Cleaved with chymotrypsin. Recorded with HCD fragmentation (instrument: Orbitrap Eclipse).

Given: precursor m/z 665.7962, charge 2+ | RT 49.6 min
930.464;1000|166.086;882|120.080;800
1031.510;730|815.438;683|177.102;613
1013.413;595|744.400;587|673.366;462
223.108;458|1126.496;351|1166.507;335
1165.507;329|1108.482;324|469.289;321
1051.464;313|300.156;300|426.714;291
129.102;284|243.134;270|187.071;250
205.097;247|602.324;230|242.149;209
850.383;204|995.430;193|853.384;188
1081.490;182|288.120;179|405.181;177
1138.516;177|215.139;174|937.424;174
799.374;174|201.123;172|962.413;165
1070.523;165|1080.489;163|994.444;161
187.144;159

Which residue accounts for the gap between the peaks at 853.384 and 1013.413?
A difference of 160.029 is observed; it matches cysteine (C) with carbamidomethylation, residue mass 160.031.

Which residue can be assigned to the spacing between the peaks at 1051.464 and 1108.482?
The peaks are 57.018 apart, matching glycine (G) with residue mass 57.021.

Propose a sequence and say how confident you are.
GFIC[Carbamidomethyl]RESSGGGGF (0.99)

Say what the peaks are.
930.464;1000 unknown|166.086;882 y1+|120.080;800 Imm-F
1031.510;730 unknown|815.438;683 unknown|177.102;613 a2+
1013.413;595 y10+|744.400;587 unknown|673.366;462 unknown
223.108;458 y2+|1126.496;351 y11+|1166.507;335 b12+ isotope
1165.507;329 b12+|1108.482;324 b11+|469.289;321 unknown
1051.464;313 b10+|300.156;300 unknown|426.714;291 unknown
129.102;284 unknown|243.134;270 unknown|187.071;250 unknown
205.097;247 b2+|602.324;230 unknown|242.149;209 unknown
850.383;204 b7+|995.430;193 unknown|853.384;188 y9+
1081.490;182 a11+ isotope|288.120;179 unknown|405.181;177 unknown
1138.516;177 unknown|215.139;174 unknown|937.424;174 b8+
799.374;174 unknown|201.123;172 unknown|962.413;165 unknown
1070.523;165 unknown|1080.489;163 a11+|994.444;161 b9+
187.144;159 unknown
Probably co-isolated: ADLTDAAARNAEL (2+), giving b2+ 187.071, b3+ 300.156, y5+ 602.324, y6+ 673.366, y7+ 744.400, y8+ 815.438, y9+ 930.464, y10+ 1031.510, b11+ 1070.523